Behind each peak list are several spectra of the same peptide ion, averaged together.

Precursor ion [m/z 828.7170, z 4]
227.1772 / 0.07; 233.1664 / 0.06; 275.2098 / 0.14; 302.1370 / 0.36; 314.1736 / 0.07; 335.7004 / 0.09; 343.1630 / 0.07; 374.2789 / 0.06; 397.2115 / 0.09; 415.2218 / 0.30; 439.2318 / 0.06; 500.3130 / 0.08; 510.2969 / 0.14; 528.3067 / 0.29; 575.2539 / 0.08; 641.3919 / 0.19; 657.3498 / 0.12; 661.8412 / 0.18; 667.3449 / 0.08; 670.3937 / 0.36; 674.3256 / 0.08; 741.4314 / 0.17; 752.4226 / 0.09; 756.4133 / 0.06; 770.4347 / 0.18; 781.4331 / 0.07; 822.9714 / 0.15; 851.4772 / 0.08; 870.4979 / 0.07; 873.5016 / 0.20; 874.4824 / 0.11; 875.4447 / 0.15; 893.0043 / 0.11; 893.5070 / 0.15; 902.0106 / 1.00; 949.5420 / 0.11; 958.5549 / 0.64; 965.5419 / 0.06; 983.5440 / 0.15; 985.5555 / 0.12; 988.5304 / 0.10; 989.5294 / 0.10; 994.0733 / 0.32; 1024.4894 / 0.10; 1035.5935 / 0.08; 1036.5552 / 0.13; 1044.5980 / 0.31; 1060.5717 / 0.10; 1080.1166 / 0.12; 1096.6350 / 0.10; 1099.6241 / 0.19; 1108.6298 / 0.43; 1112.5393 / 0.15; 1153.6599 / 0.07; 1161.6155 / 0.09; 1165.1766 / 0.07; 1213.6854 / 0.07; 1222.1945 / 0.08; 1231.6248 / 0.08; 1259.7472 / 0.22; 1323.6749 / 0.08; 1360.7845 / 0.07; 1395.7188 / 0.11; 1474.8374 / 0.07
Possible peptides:
  TAELLLEVNLGATAIGTGLNTPKEYSPLAVKK - firm
PTMs: none
Share of listed intensity explained: 71%
Bonds covered: 20 of 31
Protein's organism: Escherichia coli
Order not fixed by the main ion series: T1-E3, G18-L19, P22-A29
Peak assignments:
227.1772 / 0.07 = int. LL; 233.1664 / 0.06 = unassigned; 275.2098 / 0.14 = y2; 302.1370 / 0.36 = b3; 314.1736 / 0.07 = int. AEL; 335.7004 / 0.09 = unassigned; 343.1630 / 0.07 = int. EVN; 374.2789 / 0.06 = y3; 397.2115 / 0.09 = b4-H2O; 415.2218 / 0.30 = b4; 439.2318 / 0.06 = unassigned; 500.3130 / 0.08 = a5; 510.2969 / 0.14 = b5-H2O; 528.3067 / 0.29 = b5; 575.2539 / 0.08 = unassigned; 641.3919 / 0.19 = b6; 657.3498 / 0.12 = unassigned; 661.8412 / 0.18 = unassigned; 667.3449 / 0.08 = unassigned; 670.3937 / 0.36 = unassigned; 674.3256 / 0.08 = unassigned; 741.4314 / 0.17 = unassigned; 752.4226 / 0.09 = b7-H2O; 756.4133 / 0.06 = unassigned; 770.4347 / 0.18 = b7; 781.4331 / 0.07 = unassigned; 822.9714 / 0.15 = y15^2+; 851.4772 / 0.08 = unassigned; 870.4979 / 0.07 = unassigned; 873.5016 / 0.20 = y16^2+; 874.4824 / 0.11 = unassigned; 875.4447 / 0.15 = unassigned; 893.0043 / 0.11 = y17-H2O^2+; 893.5070 / 0.15 = y17-H2O^2+ iso1; 902.0106 / 1.00 = y17^2+; 949.5420 / 0.11 = y18-H2O^2+; 958.5549 / 0.64 = y18^2+; 965.5419 / 0.06 = b9-H2O; 983.5440 / 0.15 = b9; 985.5555 / 0.12 = y19-NH3^2+; 988.5304 / 0.10 = unassigned; 989.5294 / 0.10 = unassigned; 994.0733 / 0.32 = y19^2+; 1024.4894 / 0.10 = unassigned; 1035.5935 / 0.08 = y20-H2O^2+; 1036.5552 / 0.13 = unassigned; 1044.5980 / 0.31 = y20^2+; 1060.5717 / 0.10 = unassigned; 1080.1166 / 0.12 = y21^2+; 1096.6350 / 0.10 = b10; 1099.6241 / 0.19 = y22-H2O^2+; 1108.6298 / 0.43 = y22^2+; 1112.5393 / 0.15 = unassigned; 1153.6599 / 0.07 = b11; 1161.6155 / 0.09 = unassigned; 1165.1766 / 0.07 = y23^2+; 1213.6854 / 0.07 = y24-NH3^2+; 1222.1945 / 0.08 = y24^2+; 1231.6248 / 0.08 = unassigned; 1259.7472 / 0.22 = y11; 1323.6749 / 0.08 = unassigned; 1360.7845 / 0.07 = y12; 1395.7188 / 0.11 = unassigned; 1474.8374 / 0.07 = y13

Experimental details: The specimen is from Escherichia coli. The fragments were produced by HCD.